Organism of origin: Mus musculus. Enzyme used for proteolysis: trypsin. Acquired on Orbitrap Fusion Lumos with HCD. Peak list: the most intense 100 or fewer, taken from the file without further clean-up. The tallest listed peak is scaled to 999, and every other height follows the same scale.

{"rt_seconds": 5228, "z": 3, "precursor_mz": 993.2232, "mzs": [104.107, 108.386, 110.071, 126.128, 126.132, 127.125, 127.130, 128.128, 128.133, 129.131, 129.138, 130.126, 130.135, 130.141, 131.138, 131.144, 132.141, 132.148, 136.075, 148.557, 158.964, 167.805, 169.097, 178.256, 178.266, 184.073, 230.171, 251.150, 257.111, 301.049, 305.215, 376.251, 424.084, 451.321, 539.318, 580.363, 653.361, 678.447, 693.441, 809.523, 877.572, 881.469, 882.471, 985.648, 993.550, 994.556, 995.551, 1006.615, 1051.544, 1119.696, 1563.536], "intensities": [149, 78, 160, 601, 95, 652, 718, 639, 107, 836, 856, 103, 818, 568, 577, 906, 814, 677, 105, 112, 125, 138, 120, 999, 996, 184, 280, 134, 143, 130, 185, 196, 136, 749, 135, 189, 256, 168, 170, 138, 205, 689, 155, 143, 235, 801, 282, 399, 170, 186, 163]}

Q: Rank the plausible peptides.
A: [+304.2071]-AYNIDIPATQQTTHIEALLEK[+304.2071]
Probability: 0.99

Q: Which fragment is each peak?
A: 110.071 imm(H), 126.128 tag reporter, 126.132 tag reporter, 127.125 tag reporter, 127.130 tag reporter, 128.128 tag reporter, 128.133 tag reporter, 129.131 tag reporter, 129.138 tag reporter, 130.135 tag reporter, 130.141 tag reporter, 131.138 tag reporter, 131.144 tag reporter, 132.141 tag reporter, 132.148 tag reporter, 136.075 imm(Y), 169.097 int. PA, 251.150 int. HI, 305.215 intact tag, 376.251 b1, 451.321 y1, 539.318 b2, 580.363 y2, 653.361 b3, 693.441 y3, 877.572 y5, 881.469 b5, 882.471 b5 M+1, 1006.615 y6, 1119.696 y7

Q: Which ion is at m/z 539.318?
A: The peak at m/z 539.318 is the ion b2, which here means the first 2 residues (AY), charge 1+.

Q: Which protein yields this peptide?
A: Structural maintenance of chromosomes flexible hinge domain-containing protein 1 (Smchd1, Q6P5D8), residues 1675 to 1695.

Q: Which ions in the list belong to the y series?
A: y1, y2, y3, y5, y6 and y7.